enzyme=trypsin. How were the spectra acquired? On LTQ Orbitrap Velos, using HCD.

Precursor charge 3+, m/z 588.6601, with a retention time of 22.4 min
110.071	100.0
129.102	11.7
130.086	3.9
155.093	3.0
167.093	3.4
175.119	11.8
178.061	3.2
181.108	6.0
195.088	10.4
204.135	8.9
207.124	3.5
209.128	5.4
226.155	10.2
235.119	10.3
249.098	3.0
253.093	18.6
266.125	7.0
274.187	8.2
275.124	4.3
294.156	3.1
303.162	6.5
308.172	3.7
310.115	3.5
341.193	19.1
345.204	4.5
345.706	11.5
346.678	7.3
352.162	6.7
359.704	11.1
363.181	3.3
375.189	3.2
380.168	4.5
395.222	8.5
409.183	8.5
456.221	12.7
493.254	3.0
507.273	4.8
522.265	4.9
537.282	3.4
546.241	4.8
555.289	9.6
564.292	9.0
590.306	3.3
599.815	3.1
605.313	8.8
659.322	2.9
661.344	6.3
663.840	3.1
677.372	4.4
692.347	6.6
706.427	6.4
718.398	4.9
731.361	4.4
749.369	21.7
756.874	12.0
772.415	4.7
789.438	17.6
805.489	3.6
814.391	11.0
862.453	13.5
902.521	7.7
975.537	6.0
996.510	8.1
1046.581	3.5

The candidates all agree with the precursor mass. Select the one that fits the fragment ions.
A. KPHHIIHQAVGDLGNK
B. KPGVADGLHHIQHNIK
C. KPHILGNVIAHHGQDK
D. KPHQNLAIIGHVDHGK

Candidate D: KPHQNLAIIGHVDHGK. The counts of b and y ions that match are 1 for A, 1 for B, 1 for C and 19 for D.

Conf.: 0.99
Peak annotations: 204.135 [y2] | 341.193 [y3] | 456.221 [y4] | 555.289 [y5] | 692.347 [y6] | 346.678 [y6^2+] | 749.369 [y7] | 375.189 [y7^2+] | 862.453 [y8] | 975.537 [y9] | 1046.581 [y10] | 226.155 [b2] | 605.313 [b5] | 303.162 [b5^2+] | 718.398 [b6] | 359.704 [b6^2+] | 789.438 [b7] | 395.222 [b7^2+] | 902.521 [b8] | 129.102 [y1-H2O] | 130.086 [y1-NH3] | 537.282 [y5-H2O] | 731.361 [y7-H2O] | 209.128 [b2-NH3] | 345.204 [b3-H2O] | 294.156 [b5-H2O^2+] | 772.415 [b7-NH3] | 167.093 [int. GH-CO] | 195.088 [int. GH] | 207.124 [int. PH-CO] | 235.119 [int. PH] | 253.093 [int. DH] | 266.125 [int. HQ] | 308.172 [int. IGH] | 310.115 [int. DHG] | 352.162 [int. HVD] | 380.168 [int. HQN] | 409.183 [int. GHVD] | 493.254 [int. HQNL] | 590.306 [int. PHQNL] | 661.344 [int. PHQNLA] | 110.071 [immonium H]